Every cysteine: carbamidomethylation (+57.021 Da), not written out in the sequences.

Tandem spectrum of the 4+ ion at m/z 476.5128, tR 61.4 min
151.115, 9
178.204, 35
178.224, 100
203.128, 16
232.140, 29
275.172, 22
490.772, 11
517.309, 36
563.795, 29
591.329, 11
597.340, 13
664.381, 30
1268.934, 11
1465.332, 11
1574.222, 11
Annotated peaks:
517.31: y4
664.38: y5
563.80: b10^2
275.17: y3
Match: KKSPNELVDDLFK(gg)GAK - probable, 90%
Molecular formula: C84H139N23O27
Error: +0.5 ppm
Intensity explained: 31%
Backbone bonds with an ion: 4 of 15
Stretches of unproven order: K1-D10, G14-K16

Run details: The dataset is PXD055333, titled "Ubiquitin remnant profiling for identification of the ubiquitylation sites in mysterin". Organism(s): Homo sapiens. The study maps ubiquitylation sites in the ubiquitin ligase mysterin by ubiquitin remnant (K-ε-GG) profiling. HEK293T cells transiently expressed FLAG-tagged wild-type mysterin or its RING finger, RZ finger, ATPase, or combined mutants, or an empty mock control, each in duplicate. Conditions of this sample: strain: HEK293T; material: cells; genotype: mysterin wild type overexpression; extract: K-ε-GG ubiquitin remnant peptide enrichment. Proteins were cut into peptides with trypsin. MS/MS on Orbitrap Fusion Lumos, fragmentation by HCD.